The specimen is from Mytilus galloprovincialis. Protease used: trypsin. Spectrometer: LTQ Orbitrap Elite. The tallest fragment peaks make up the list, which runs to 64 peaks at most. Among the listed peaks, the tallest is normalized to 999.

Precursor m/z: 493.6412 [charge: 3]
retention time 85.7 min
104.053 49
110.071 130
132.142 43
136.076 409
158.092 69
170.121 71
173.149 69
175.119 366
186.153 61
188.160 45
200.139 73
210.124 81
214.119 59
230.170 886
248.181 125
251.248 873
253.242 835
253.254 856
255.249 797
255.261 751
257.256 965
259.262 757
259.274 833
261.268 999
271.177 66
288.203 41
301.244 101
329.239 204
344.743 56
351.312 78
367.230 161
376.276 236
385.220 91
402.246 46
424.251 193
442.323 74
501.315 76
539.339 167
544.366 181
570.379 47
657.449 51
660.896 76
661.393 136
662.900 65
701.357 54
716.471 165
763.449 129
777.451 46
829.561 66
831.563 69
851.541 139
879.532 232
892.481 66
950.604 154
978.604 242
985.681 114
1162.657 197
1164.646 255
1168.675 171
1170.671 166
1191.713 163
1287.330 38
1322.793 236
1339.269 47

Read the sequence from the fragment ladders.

Neutral precursor mass: 1477.902 Da, from m/z 493.6412 at charge 3+.

y series, read from the C-terminus, beginning at water plus a proton (19.018):
y1 175.119: +156.101 = R
y2 288.203: +113.084 = L/I
y3 402.246: +114.043 = N
y4 501.315: +99.069 = V
y6 763.449: +262.134 = maybe V + Y; order not shown
y7 892.481: +129.032 = E
From the end of the y ladder to the whole peptide (MH+): 586.43 = K(+229.16) with the terminal +229.16

Starting from a proton (1.007), the b series reads from the N-terminus:
b2 716.471: +715.464 = maybe E + K(+229.16), after taking off the terminal +229.16; order not shown
b3 879.532: +163.061 = Y
b4 978.604: +99.072 = V
b6 1191.713: +213.109 = maybe G + R, or N + V; order not shown
From the final b ion to the whole peptide (MH+ minus water): 269.19 = maybe L/I + R; order not shown

Spectrum assigned to [TMT6plex]-K[TMT6plex]EYVVNIR (calc. 1477.902 Da). The mass differences alone cannot distinguish L from I.

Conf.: firm, 99%
Fragment matches:
  136.076 imm. Y
  158.092 y1-17
  175.119 y1
  230.170 intact tag
  271.177 y2-17
  288.203 y2
  385.220 y3-17
  402.246 y3
  501.315 y4
  539.339 b5(2+)
  716.471 b2
  763.449 y6
  851.541 a3
  879.532 b3
  892.481 y7
  950.604 a4
  978.604 b4
  1191.713 b6